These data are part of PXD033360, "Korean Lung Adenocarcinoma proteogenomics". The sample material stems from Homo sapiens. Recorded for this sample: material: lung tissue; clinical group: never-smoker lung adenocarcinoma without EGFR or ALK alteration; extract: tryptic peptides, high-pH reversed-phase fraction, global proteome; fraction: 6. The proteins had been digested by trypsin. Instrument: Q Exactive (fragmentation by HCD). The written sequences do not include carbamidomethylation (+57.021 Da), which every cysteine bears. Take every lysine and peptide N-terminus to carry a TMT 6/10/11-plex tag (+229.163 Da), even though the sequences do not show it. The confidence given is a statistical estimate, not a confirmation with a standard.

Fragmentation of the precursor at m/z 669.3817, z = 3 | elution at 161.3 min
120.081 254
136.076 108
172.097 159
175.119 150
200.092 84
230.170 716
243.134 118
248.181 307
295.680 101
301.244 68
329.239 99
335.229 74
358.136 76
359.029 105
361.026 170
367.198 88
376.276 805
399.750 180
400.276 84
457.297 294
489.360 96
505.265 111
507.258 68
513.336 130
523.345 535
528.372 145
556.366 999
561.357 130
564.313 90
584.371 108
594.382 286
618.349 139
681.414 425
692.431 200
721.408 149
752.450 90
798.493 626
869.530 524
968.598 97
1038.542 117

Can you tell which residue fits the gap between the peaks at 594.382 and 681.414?
The two peaks differ by 87.032; this matches serine (S), residue mass 87.032.

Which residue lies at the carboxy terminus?
That is lysine (K).

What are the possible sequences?
VAGVIEAVGDNASAFK [very high]

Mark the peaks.
F immonium: 120.08
tag ion: 230.17
int IE: 243.13
a1: 301.24
b1: 329.24
int GDNA: 358.14
y1: 376.28
b2: 400.28
b3: 457.30
y2: 523.35
a4: 528.37
b4: 556.37
y3: 594.38
y4: 681.41
y5: 752.45
b6: 798.49
b7: 869.53
b8: 968.60
y8: 1038.54

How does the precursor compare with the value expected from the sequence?
Calculated m/z: 669.3823; error: -0.9 ppm.

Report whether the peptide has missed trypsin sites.
No site was missed.

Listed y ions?
y1, y2, y3, y4, y5 and y8.